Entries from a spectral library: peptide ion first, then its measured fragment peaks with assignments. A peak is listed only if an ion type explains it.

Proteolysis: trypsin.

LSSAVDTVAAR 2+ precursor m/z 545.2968
MZ=131.0817|INT=132 "int SA-CO"
MZ=158.0925|INT=86 "y1-NH3"
MZ=159.0766|INT=163 "int SA"
MZ=171.1129|INT=62 "int AV"
MZ=173.1283|INT=445 "a2"
MZ=175.1191|INT=524 "y1"
MZ=183.1130|INT=218 "b2-H2O"
MZ=201.1236|INT=266 "b2"
MZ=270.1447|INT=249 "b3-H2O"
MZ=300.1681|INT=67 "y3-NH3"
MZ=317.1925|INT=75 "y3"
MZ=341.1810|INT=141 "b4-H2O"
MZ=416.2635|INT=104 "y4"
MZ=517.3098|INT=723 "y5"
MZ=632.3375|INT=999 "y6"
MZ=731.4082|INT=438 "y7"
MZ=802.4396|INT=255 "y8"
MZ=889.4771|INT=625 "y9"
MZ=976.5102|INT=397 "y10"
Probability correct: 99%